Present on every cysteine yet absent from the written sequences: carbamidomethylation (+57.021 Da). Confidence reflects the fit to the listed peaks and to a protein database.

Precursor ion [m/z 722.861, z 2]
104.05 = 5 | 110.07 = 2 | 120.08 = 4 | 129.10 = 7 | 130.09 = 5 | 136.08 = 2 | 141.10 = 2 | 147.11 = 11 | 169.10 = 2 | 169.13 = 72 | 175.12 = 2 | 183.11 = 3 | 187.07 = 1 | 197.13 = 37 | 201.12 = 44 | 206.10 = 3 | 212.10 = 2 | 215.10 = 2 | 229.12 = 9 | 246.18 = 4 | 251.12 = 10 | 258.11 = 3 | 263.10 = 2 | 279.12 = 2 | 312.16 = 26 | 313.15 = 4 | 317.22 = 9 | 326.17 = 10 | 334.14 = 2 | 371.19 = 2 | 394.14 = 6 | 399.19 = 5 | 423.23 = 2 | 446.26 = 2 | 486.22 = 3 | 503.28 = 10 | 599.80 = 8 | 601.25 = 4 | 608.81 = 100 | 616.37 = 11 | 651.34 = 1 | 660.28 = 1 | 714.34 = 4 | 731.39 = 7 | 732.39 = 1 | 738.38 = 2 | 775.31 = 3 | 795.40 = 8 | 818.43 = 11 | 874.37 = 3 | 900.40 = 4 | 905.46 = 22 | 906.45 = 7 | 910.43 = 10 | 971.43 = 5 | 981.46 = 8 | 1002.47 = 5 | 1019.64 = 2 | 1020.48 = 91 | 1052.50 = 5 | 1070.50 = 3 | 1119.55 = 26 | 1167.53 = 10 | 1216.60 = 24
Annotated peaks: 147.11 y1 +K, 246.18 y2 +V, 317.22 y3 +A, 446.26 y4 +E, 503.28 y5 +G, 616.37 y6 +L, 731.39 y7 +D, 818.43 y8 +S, 905.46 y9 +S, 1020.48 y10 +D, 1119.55 y11 +V, 1216.60 y12 +P, 608.81 y12 2+, 229.12 b2 +DL, 326.17 b3 +P, 714.34 b7, 129.10 y1-H2O, 130.09 y1-NH3, 1002.47 y10-H2O, 599.80 y12-H2O 2+, 201.12 a2, 169.13 internal PV-CO, 187.07 internal GE, 197.13 internal PV, 215.10 internal VD, 258.11 internal GEA, 312.16 internal PVD, 371.19 internal LGEA, 399.19 internal PVDS, 486.22 internal PVDSS, 601.25 internal PVDSSD
ID: DLPVDSSDLGEAVK
Probability: 0.99
Also possible: n/a
Mods: none; Formula: C61H101N15O25; Intensity explained: 81%; Measured neutral mass: 1443.707 Da

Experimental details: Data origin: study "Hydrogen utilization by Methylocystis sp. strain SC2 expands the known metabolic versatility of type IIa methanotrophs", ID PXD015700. Source organism: Methylocystis hydrogenophila. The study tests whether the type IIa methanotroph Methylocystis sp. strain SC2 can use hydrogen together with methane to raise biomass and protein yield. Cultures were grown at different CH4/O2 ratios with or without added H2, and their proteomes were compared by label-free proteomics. Conditions of this sample: strain: SC2; material: cells. The proteins were cleaved with trypsin. Analysis was carried out on Q Exactive.